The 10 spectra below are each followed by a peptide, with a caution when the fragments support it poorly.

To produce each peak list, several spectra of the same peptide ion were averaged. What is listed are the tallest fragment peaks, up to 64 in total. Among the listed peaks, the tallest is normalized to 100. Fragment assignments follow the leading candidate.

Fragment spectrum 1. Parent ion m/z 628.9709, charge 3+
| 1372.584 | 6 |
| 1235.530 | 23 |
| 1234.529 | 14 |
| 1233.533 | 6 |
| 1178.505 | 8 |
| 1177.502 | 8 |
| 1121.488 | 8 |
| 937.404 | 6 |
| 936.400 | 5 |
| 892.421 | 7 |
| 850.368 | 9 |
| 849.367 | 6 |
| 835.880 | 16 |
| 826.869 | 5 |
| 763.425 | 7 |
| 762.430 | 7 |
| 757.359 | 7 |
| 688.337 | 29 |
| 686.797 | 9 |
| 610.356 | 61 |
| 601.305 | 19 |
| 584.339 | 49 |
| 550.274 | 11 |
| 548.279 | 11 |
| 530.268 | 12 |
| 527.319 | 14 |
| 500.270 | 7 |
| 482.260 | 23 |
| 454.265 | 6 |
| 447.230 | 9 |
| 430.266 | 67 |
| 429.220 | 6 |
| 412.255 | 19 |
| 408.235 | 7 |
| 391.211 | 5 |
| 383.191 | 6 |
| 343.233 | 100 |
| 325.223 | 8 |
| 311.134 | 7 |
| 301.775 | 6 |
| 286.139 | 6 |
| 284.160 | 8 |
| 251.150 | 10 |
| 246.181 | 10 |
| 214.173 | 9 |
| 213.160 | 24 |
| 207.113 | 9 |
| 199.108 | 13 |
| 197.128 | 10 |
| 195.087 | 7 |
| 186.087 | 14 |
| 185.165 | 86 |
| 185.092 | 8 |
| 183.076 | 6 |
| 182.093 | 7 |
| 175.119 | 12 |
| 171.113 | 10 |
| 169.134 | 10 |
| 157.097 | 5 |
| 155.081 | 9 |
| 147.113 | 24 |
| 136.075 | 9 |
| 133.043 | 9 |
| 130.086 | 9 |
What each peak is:
175.12: y1+
447.23: y4+
548.28: y5+
213.16: b2+
762.43: b8+
429.22: y4-H2O+
530.27: y5-H2O+
601.31: y6-H2O+
688.34: y7-H2O+
185.17: a2+
412.26: internal LGQL
Top candidate: VLGQLHGGPSSC[Carbamyl]SATGTNR, 90%

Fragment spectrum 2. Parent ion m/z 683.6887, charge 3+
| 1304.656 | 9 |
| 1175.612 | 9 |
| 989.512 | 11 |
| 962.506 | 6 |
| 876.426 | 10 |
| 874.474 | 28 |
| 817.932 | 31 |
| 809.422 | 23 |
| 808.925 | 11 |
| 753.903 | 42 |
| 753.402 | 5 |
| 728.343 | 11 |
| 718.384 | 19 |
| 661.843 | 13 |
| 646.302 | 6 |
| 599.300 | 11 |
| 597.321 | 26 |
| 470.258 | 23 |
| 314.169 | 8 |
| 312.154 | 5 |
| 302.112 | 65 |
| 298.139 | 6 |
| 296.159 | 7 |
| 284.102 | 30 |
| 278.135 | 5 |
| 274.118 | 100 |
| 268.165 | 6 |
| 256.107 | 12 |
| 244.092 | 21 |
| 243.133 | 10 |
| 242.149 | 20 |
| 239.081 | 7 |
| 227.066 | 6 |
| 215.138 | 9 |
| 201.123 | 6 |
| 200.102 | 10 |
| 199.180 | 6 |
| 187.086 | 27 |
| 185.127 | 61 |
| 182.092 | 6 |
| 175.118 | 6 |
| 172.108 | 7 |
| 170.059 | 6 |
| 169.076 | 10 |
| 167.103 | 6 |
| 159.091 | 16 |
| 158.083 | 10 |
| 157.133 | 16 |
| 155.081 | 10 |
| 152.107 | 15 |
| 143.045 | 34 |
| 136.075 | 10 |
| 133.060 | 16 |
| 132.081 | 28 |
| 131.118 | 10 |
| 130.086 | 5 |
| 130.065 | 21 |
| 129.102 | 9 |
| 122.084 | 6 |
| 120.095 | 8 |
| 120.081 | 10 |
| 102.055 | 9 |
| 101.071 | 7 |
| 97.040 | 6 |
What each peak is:
185.13: y1+
314.17: y2+
470.26: y4+
599.30: y5+
728.34: y6+
597.32: y10++
661.84: y11++
718.38: y12++
753.90: y13++
817.93: y14++
874.47: y15++
302.11: b2+
296.16: y2-H2O+
808.93: y14-H2O++
809.42: y14-NH3++
284.10: b2-H2O+
274.12: a2+
172.11: internal QA-CO
200.10: internal QA
215.14: internal IE-CO
242.15: internal LQ
243.13: internal IE
101.07: Q immonium
102.06: E immonium
159.09: W immonium
Top candidate: DWLQAIESVIR[Label:13C(6)15N(4)]EEGVER[Label:13C(6)15N(4)], 99%

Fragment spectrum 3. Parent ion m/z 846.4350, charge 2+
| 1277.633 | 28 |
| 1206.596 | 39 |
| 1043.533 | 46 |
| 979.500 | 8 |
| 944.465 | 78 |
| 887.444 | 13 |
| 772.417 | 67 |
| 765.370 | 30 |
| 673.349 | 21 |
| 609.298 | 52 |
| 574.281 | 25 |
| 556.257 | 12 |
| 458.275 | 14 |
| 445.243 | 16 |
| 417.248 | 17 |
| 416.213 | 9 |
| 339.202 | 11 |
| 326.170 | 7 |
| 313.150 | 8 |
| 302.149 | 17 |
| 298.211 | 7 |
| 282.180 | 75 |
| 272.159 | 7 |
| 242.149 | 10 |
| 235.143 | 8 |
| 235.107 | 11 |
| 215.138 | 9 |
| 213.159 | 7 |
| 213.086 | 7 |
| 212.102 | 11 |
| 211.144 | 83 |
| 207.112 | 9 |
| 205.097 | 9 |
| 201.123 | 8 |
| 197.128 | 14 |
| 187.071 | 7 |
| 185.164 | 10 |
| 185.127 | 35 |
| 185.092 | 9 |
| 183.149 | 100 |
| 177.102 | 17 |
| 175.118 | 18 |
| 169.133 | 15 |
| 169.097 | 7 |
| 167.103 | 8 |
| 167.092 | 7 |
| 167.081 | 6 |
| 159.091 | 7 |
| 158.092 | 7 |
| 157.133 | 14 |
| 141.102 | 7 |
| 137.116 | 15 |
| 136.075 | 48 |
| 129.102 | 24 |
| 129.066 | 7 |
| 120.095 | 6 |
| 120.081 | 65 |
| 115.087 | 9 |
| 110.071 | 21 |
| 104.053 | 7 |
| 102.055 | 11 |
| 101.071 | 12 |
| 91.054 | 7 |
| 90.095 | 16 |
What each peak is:
185.13: y1+
272.16: y2+
416.21: y4+
574.28: y6+
673.35: y7+
772.42: y8+
887.44: y9+
944.47: y10+
1043.53: y11+
1206.60: y12+
1277.63: y13+
205.10: b2+
302.15: b3+
177.10: a2+
183.15: internal PL-CO
207.11: internal AY-CO
211.14: internal PL
235.11: internal AY
282.18: internal PLA
445.24: internal PLAY
120.08: F immonium
136.08: Y immonium
Top candidate: GFPLAYVGDVVGTGSSR[Label:13C(6)15N(4)], 99%

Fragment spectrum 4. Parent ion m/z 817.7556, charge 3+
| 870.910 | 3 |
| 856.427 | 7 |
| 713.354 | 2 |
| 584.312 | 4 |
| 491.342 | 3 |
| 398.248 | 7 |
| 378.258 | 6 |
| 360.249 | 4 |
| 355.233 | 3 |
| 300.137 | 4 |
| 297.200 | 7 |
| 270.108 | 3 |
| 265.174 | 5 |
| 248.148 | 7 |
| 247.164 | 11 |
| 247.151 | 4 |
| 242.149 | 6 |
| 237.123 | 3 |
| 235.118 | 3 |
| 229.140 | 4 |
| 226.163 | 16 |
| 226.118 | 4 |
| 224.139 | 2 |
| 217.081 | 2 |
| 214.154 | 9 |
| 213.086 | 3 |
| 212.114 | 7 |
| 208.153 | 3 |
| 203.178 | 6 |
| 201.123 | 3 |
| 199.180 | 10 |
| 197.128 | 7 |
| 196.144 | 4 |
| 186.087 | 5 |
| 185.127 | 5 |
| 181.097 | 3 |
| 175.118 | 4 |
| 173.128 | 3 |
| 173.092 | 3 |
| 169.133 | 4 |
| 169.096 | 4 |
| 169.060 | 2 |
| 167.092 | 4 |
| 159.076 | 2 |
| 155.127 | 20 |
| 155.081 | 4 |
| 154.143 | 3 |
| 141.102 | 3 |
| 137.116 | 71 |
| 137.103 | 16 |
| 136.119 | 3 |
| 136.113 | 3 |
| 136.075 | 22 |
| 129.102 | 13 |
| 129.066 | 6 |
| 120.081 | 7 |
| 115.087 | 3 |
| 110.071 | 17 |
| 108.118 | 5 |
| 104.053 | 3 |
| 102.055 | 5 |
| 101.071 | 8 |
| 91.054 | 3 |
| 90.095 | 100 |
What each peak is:
155.13: y1+
226.16: y2+
297.20: y3+
398.25: y4+
584.31: y6+
713.35: y7+
870.91: y15++
137.12: y1-H2O+
208.15: y2-H2O+
120.08: b2-H2O++
101.07: Q immonium
102.06: E immonium
136.08: Y immonium
Top candidate: KQILLDTYYGR[Label:13C(6)15N(4)]DYVEGETAAK[Label:13C(6)15N(2)], 90%

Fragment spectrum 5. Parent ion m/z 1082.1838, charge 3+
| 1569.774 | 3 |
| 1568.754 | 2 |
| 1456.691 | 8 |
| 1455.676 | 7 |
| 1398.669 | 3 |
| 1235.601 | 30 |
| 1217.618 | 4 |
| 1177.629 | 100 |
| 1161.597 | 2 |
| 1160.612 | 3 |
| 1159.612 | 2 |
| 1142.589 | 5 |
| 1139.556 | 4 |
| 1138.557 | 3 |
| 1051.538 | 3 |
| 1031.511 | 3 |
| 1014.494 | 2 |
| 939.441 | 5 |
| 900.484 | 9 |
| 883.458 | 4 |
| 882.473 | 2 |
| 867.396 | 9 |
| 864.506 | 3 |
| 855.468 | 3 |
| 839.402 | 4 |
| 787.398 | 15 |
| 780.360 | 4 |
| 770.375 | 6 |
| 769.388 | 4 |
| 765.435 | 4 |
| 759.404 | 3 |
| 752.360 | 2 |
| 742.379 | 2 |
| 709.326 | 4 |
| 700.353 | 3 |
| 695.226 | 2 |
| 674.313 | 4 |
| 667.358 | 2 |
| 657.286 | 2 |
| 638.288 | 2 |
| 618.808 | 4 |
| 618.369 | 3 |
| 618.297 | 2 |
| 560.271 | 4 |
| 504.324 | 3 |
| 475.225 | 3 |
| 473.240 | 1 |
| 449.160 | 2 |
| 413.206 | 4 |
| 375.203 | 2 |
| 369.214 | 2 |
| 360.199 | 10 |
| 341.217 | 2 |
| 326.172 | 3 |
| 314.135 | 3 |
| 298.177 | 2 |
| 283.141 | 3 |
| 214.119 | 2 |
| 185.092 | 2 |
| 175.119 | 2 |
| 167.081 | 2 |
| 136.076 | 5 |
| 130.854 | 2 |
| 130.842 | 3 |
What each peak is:
175.12: y1+
360.20: y3+
475.23: y4+
638.29: y5+
709.33: y6+
780.36: y7+
867.40: y8+
1138.56: y11+
1235.60: y12+
1398.67: y13+
1455.68: y14+
1568.75: y15+
298.18: internal PSL
369.21: internal PSLA
667.36: internal PHVYAV
136.08: Y immonium
1139.56: y11+ iso1
1456.69: y14+ iso1
1569.77: y15+ iso1
Top candidate: M[Oxidation]YQTAQPHVYAVGDVIGYPSLASAAYDQGR, 85%; or anything else, 15%

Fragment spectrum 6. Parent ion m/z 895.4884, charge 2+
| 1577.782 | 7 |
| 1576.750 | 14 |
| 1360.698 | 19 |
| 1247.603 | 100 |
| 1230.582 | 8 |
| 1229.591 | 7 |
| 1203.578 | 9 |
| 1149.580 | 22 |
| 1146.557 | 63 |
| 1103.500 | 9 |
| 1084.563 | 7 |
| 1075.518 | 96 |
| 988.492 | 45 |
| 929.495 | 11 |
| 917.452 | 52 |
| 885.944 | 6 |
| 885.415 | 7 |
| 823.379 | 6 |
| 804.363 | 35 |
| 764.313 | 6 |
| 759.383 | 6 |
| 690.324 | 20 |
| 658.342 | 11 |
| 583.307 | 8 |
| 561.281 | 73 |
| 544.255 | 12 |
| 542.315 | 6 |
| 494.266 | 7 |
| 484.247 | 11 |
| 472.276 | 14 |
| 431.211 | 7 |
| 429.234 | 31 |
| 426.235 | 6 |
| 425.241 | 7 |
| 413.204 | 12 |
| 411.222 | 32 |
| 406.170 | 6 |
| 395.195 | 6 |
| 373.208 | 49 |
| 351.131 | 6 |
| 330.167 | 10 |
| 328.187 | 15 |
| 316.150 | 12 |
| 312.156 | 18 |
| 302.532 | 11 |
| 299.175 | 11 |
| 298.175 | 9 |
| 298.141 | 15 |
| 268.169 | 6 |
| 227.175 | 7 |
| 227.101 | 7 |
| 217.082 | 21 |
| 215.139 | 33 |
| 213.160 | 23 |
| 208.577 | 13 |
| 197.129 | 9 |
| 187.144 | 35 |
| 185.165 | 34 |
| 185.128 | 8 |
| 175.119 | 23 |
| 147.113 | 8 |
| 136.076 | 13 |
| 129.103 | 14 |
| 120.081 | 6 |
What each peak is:
147.11: y1+
373.21: y3+
472.28: y4+
658.34: y6+
929.50: y9+
1149.58: y11+
215.14: b2+
129.10: y1-H2O+
197.13: b2-H2O+
187.14: a2+
299.18: internal LGQ
312.16: internal DVP
136.08: Y immonium
Top candidate: TLLGQKGYGTLADVPEK, 90%

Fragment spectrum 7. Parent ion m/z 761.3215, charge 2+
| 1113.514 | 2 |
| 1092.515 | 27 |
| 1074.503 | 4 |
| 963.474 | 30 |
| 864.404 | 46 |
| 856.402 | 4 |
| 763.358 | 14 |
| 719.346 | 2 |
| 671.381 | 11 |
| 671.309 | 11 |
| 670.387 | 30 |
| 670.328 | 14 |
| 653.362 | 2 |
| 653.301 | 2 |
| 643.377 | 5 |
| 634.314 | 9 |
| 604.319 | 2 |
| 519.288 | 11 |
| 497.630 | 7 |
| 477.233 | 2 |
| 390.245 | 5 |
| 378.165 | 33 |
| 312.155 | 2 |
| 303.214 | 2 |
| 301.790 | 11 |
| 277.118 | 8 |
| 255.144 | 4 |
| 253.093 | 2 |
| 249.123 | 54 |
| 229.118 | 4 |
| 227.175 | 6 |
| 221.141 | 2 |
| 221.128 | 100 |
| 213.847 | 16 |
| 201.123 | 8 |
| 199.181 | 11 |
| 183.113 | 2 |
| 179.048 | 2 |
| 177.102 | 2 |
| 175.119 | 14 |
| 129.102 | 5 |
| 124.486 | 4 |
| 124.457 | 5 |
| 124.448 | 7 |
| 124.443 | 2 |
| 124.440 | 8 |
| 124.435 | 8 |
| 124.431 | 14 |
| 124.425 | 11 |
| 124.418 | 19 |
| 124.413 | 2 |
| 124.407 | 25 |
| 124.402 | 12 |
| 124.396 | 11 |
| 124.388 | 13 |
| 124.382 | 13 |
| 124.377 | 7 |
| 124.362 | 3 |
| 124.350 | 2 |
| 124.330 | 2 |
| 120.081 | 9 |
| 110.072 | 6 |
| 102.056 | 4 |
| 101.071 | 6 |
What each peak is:
864.40: y7+
249.12: b2+
378.17: b3+
477.23: b4+
129.10: y1-H2O+
221.13: a2+
102.06: E immonium
120.08: F immonium
Top candidate: TFEVT[Phospho]EDESKEK, 60%; or TFEVTEDES[Phospho]KEK, 25%

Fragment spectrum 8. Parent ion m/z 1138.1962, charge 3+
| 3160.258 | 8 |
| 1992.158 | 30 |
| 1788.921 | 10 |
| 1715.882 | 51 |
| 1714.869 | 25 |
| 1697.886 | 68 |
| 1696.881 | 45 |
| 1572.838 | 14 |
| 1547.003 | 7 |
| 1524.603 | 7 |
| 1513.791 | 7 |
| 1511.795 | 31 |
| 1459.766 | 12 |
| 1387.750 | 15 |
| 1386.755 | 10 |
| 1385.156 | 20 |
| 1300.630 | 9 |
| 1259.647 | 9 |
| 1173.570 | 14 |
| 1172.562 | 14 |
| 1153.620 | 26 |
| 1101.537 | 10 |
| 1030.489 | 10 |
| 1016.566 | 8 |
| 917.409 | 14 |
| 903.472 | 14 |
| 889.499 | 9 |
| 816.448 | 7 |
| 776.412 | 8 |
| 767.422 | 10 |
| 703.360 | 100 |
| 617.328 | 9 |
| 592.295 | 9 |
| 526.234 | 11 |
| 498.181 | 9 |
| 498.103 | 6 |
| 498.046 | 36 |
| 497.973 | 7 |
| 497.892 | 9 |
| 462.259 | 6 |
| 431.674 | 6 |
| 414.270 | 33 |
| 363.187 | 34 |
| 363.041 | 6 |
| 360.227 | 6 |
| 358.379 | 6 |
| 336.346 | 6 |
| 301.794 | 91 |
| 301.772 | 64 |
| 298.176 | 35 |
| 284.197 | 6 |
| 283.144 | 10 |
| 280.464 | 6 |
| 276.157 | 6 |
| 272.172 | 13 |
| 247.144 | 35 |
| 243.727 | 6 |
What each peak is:
276.16: y2+
363.19: y3+
462.26: y4+
703.36: y7+
816.45: y8+
903.47: y9+
1016.57: y10+
1153.62: y11+
1511.80: y15+
298.18: internal SLP
360.23: internal VFL
Top candidate: FMNS[Phospho]C[Carbamidomethyl]DFRVFLQEFGTTVHLSLPGSVSEK, 85%; or anything else, 15%

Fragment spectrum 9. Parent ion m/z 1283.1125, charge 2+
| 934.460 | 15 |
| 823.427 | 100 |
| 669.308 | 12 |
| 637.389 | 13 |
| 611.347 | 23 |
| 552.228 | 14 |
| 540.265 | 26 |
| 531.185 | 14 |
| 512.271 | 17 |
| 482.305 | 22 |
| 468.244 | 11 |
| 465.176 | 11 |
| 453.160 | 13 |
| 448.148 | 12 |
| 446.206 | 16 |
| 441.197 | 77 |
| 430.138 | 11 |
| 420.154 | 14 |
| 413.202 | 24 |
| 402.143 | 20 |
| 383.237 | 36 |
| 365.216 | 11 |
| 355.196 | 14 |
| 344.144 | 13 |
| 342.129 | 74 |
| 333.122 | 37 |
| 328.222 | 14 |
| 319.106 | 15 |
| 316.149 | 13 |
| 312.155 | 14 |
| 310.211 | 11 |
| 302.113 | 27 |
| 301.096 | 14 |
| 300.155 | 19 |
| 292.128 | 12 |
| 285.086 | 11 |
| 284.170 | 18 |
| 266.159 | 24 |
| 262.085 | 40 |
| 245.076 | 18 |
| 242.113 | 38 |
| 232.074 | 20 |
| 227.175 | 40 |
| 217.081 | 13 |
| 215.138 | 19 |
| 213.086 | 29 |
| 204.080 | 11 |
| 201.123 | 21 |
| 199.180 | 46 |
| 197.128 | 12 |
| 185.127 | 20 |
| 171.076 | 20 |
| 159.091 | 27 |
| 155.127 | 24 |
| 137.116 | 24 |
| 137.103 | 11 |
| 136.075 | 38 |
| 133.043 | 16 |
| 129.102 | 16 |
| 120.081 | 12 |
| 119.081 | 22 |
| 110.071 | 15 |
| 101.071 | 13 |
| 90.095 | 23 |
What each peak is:
227.18: b2+
328.22: b3+
129.10: y1-H2O+
310.21: b3-H2O+
199.18: a2+
101.07: Q immonium
133.04: C(cam) immonium
136.08: Y immonium
159.09: W immonium
Top candidate: LITC[Carbamidomethyl]ASEVGIWDYQPD[Carbamidomethyl]E[Carbamidomethyl]VVEK, 5%; or LITC[Carbamidomethyl]ASEVGIWDYQPDE[Carbamidomethyl]VVE[Carbamidomethyl]K, 5%; or LITC[Carbamidomethyl]ASEVGIWDYQPD[Carbamidomethyl]EVVE[Carbamidomethyl]K, 5%; or LITC[Carbamidomethyl]ASEVGIWD[Carbamidomethyl]YQPDE[Carbamidomethyl]VVEK, 5%; or anything else, 80%

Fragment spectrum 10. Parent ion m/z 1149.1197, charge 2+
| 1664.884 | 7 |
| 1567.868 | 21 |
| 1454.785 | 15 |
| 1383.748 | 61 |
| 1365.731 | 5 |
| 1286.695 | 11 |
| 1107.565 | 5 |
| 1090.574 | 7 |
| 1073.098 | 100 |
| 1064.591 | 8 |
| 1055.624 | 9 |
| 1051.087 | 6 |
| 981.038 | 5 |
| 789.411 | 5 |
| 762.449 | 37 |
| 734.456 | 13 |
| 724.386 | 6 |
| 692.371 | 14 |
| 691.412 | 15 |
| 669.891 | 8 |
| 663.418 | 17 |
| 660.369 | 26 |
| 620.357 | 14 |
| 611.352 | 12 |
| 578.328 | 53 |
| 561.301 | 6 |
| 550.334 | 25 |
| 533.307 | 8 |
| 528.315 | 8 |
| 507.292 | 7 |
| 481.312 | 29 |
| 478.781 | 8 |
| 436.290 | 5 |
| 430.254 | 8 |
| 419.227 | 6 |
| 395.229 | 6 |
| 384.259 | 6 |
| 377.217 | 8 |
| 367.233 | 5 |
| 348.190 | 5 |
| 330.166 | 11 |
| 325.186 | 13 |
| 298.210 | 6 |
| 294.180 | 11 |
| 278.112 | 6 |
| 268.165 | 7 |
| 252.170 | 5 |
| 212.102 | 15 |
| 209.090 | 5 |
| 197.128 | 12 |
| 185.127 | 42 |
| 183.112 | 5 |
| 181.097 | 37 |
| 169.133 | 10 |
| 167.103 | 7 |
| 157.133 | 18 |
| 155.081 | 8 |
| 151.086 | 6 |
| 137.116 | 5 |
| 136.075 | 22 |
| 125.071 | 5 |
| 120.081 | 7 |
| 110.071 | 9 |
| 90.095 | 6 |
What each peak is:
185.13: b2+
157.13: a2+
136.08: Y immonium
Top candidate: AIVM[Carbamidomethyl]PNLAPPVTTVEAAVAYR[Carbamidomethyl], 50%; or AIVMPNLAPPVTTVE[Carbamidomethyl]AAVAYR[Carbamidomethyl], 5%; or anything else, 45%

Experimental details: Sample source (organism): Escherichia coli. Peptide fragmentation: HCD.